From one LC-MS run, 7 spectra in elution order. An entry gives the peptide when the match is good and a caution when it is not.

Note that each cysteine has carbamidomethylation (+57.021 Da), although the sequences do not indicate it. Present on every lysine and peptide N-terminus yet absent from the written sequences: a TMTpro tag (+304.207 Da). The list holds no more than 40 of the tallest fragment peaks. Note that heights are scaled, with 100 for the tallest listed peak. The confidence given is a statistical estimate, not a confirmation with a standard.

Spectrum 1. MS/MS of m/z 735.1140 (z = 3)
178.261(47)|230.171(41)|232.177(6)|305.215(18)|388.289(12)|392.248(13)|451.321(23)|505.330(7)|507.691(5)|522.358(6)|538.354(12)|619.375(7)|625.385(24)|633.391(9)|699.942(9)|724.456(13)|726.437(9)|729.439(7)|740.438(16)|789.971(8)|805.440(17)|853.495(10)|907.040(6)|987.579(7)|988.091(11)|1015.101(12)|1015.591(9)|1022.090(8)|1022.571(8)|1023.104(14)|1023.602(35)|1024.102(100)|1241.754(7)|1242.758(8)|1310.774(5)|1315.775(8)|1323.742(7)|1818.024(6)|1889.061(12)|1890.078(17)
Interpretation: SLQGDKLEVSSK (fairly confident, 90%)
Modified residues: only the fixed ones
Theoretical neutral mass: 2202.3041 Da
Matched intensity: 32%
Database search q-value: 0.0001
Protein match: Transforming growth factor-beta-induced protein ig-h3 (Tgfbi, P82198)
Peaks accounted for:
625.385,y(3)
451.321,y(1)
305.215,whole tag
805.440,b(5)
740.438,b(8)++
392.248,b(1)
724.456,y(4)
538.354,y(2)
853.495,y(5)
699.942,y(7)++
633.391,b(3)
789.971,b(9)++
729.439,precursor-NH3+++
505.330,b(2)
619.375,b(6)++

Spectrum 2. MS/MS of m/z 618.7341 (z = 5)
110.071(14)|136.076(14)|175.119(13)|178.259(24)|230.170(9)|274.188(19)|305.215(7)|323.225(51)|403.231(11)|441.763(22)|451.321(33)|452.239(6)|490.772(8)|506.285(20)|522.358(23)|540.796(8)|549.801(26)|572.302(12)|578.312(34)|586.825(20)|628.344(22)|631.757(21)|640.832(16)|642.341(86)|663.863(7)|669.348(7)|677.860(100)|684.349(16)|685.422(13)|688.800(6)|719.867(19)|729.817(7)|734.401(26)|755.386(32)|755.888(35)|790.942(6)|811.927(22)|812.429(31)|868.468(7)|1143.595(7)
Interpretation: GVGMGMTVPVSFALFPNEDGSLQK (doubtful, 20%); alternatively YCATVRVQQHRQEIIQDLAAMVR (doubtful, 15%); alternatively none of these (leaning, 65%)
The fragments do not clearly separate these candidates.
Peaks accounted for (first sequence):
451.321,y(1)
812.429,y(12)++ isotope
811.927,y(12)++
719.867,y(10)++
540.796,y(7)++
305.215,whole tag

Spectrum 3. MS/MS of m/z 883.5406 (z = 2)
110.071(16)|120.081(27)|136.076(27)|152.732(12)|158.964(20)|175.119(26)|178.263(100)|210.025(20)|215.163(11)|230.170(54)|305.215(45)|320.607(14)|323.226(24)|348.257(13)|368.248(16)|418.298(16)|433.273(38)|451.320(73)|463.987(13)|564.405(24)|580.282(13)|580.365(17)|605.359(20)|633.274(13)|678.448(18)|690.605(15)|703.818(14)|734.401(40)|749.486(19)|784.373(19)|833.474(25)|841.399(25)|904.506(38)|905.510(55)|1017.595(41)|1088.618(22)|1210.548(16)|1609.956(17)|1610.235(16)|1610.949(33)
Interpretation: QTAEVALANLK (confident, 99%)
Modified residues: only the fixed ones
Theoretical neutral mass: 1765.0595 Da
Matched intensity: 38%
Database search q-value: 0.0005
Peaks accounted for:
451.320,y(1)
305.215,whole tag
1017.595,b(7)
734.401,b(4)
433.273,b(1)
904.506,b(6)
833.474,b(5)
564.405,y(2)
1088.618,b(8)
605.359,b(3)
749.486,y(4)
678.448,y(3)

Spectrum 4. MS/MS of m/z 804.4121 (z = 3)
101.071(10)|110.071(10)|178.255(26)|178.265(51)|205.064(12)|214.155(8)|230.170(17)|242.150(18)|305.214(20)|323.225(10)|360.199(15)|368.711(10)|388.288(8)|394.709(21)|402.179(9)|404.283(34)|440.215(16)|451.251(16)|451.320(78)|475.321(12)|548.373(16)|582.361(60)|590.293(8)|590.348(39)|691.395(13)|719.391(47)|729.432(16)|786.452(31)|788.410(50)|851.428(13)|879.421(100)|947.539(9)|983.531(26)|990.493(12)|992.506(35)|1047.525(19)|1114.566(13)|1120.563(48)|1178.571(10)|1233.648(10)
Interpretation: VADECIQIMGGM[+15.9949]GFMK (confident, 98%)
Modified residues: oxidation on M12
Theoretical neutral mass: 2410.2014 Da
Matched intensity: 70%
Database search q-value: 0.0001
Protein match: Very long-chain specific acyl-CoA dehydrogenase, mitochondrial (Acadvl, P50544)
Peaks accounted for:
879.421,b(5)
451.320,y(1)
582.361,y(2)
1120.563,b(7)
719.391,b(4)
590.348,b(3)
992.506,b(6)
404.283,b(1)
786.452,y(4)
983.531,y(7)-CH4SO
305.214,whole tag
1047.525,y(7)
242.150,int. IQ
729.432,y(3)
1114.566,y(8)-CH4SO
851.428,a(5)
691.395,a(4)
475.321,b(2)
205.064,int. GM[+15.9949]
101.071,Imm-Q
1178.571,y(8)
1233.648,b(8)
402.179,int. CIQ
214.155,int. IQ-CO

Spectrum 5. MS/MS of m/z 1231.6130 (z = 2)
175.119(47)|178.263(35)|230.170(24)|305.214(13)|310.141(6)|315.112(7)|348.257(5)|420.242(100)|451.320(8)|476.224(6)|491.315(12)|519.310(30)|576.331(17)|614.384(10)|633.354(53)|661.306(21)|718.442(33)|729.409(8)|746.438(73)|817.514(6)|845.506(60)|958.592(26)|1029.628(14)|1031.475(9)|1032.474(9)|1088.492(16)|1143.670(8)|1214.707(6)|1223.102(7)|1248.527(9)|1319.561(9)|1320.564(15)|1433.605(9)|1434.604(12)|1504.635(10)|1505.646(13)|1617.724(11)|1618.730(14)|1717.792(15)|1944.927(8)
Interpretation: DVGGIVLANACGPCIGQWDR (confident, 99%)
Modified residues: only the fixed ones
Theoretical neutral mass: 2461.2167 Da
Matched intensity: 83%
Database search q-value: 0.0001
Protein match: Aconitate hydratase, mitochondrial (Aco2, Q99KI0)
Peaks accounted for:
420.242,b(1)
746.438,b(5)
845.506,b(6)
633.354,b(4)
175.119,y(1)
718.442,a(5)
519.310,b(2)
958.592,b(7)
661.306,y(5)
576.331,b(3)
1088.492,y(9)
1618.730,y(14) isotope
1029.628,b(8)
305.214,whole tag
1505.646,y(13) isotope
491.315,a(2)
1434.604,y(12) isotope
1617.724,y(14)
1504.635,y(13)
1248.527,y(10)
1032.474,y(8) isotope
1319.561,y(11)
1031.475,y(8)
1433.605,y(12)
1143.670,b(9)
1223.102,precursor-NH3++
315.112,int. CGP
1214.707,b(10)
476.224,y(3)
817.514,a(6)

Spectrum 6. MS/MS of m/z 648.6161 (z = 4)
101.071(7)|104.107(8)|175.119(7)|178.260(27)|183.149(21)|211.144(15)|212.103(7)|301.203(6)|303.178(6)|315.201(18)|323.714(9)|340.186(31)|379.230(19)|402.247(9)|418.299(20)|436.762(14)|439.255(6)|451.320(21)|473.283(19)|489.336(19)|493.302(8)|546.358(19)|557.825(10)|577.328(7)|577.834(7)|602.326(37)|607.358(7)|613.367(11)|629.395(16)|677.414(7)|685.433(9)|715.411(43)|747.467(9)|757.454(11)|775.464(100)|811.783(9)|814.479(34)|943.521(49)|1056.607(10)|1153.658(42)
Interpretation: SIATVEM[+15.9949]VIDGATGQLPHK (tentative, 60%); alternatively none of these (tentative, 40%)
Peaks accounted for:
451.320,y(1)
685.433,y(3)
677.414,b(4)
101.071,Imm-Q

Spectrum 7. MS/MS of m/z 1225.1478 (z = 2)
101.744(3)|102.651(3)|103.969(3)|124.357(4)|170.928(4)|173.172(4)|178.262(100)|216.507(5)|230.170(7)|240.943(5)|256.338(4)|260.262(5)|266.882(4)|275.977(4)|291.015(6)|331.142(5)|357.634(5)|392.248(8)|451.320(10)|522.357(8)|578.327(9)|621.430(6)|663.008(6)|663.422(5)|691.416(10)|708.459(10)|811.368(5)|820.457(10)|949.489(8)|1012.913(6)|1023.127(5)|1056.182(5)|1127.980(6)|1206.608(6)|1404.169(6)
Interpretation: SWIEEQEMGSFLSVAK (confident, 99%)
Modified residues: only the fixed ones
Theoretical neutral mass: 2448.2856 Da
Matched intensity: 30%
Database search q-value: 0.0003
Protein match: Cytosol aminopeptidase (Lap3, Q9CPY7)
Peaks accounted for:
820.457,b(4)
691.416,b(3)
708.459,y(4)
451.320,y(1)
578.327,b(2)
949.489,b(5)
522.357,y(2)
392.248,b(1)
1206.608,b(7)
621.430,y(3)
663.422,a(3)

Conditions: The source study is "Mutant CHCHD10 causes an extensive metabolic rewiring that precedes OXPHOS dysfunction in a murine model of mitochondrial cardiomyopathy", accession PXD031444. Derived from Mus musculus. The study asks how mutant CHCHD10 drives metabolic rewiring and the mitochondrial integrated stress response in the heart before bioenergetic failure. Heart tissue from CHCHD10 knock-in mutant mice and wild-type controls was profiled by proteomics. The sample: material: heart. Protease used: trypsin. Fragmentation by HCD; spectra measured on Orbitrap Fusion Lumos.